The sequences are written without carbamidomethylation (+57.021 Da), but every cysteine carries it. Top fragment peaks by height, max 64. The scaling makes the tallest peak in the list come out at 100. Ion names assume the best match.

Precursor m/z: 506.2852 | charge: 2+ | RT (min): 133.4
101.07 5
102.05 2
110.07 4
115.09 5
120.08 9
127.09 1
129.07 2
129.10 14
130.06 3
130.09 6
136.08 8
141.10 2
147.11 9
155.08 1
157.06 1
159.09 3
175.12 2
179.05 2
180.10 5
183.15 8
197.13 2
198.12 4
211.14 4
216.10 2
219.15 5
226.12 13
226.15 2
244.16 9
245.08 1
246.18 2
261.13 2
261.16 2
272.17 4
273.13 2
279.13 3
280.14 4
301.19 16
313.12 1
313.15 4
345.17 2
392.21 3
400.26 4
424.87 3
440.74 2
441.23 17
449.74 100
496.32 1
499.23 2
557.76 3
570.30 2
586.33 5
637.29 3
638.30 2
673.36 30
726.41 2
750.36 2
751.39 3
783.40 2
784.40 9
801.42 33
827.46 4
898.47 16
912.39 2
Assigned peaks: {"449.74": "y8^2+", "801.42": "y7", "673.36": "y6", "441.23": "y8-17^2+", "301.19": "y3", "898.47": "y8", "129.10": "y1-18", "226.12": "internal PQ", "147.11": "y1", "244.16": "y2", "784.40": "y7-17", "183.15": "a2", "130.09": "y1-17", "586.33": "y5", "101.07": "Q immonium", "198.12": "internal PQ-28", "211.14": "b2", "400.26": "y4", "313.15": "internal PQS", "159.09": "W immonium", "392.21": "y7-18^2+", "226.15": "y2-18", "499.23": "internal PQSW", "216.10": "internal QS", "440.74": "y8-18^2+", "127.09": "internal GP-28", "155.08": "internal GP"}
Candidates, best first:
* LPQSWVGPK (high)
Share of listed intensity explained: 76%
Bond coverage: 8 of 8
Observed mass: 1010.556 Da
Order not shown by the fragments: none

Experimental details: In terms of species, the sample is from Homo sapiens. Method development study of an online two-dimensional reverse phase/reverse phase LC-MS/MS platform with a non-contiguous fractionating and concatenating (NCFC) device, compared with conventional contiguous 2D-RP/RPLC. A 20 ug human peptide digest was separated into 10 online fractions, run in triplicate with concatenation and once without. Sample conditions: fraction: 09. Proteolysis was carried out with trypsin. Peptides were fragmented with HCD.